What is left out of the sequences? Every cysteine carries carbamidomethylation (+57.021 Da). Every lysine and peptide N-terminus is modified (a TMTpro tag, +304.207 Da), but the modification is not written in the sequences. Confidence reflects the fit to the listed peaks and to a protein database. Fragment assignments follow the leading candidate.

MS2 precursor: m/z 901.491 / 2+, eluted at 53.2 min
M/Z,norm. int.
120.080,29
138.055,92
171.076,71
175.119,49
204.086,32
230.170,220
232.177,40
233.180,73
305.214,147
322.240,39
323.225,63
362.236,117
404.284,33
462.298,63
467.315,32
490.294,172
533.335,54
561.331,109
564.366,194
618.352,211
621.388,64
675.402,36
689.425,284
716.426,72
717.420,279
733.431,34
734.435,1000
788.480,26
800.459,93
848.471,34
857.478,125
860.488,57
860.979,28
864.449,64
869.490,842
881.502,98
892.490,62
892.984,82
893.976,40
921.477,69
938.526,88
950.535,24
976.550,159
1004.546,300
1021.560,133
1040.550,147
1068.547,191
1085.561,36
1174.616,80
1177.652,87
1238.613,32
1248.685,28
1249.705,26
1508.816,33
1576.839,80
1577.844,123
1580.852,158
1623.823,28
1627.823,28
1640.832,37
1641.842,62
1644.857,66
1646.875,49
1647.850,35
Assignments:
564.366: y2
621.388: y3
734.435: y4
881.502: y5
938.526: y6
1085.561: y7
362.236: b1
490.294: b2
561.331: b3
618.352: b4
717.420: b5
864.449: b6
921.477: b7
1068.547: b8
1238.613: b10
716.426: y4-H2O
1021.560: y7-CH4SO
1177.652: y9-CH4SO
1248.685: y10-CH4SO
800.459: b6-CH4SO
857.478: b7-CH4SO
1004.546: b8-CH4SO
1174.616: b10-CH4SO
462.298: a2
533.335: a3
689.425: a5
1040.550: a8
869.490: p-CH4SO++
892.490: p-H2O++
892.984: p-NH3++
171.076: int P[Oxidation]G
120.080: imm(F)
305.214: cleaved tag
Hits:
- GQAGVM[Oxidation]GFP[Oxidation]GP[Oxidation]K, probability 90%
Mods: oxidation on M6, oxidation on P9 and oxidation on P11
Chemical formula: C67[13C]14H130N16[15N]4O23S
Monoisotopic mass: 1800.9690 Da
Protein match: Collagen alpha-1(I) chain (COL1A1, P02452)
Protein positions: 575-586
Order taken from the database: P11-K12

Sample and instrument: The sample material stems from Homo sapiens. Protein digestion was performed with trypsin. Data were collected with HCD fragmentation on Orbitrap Exploris 480.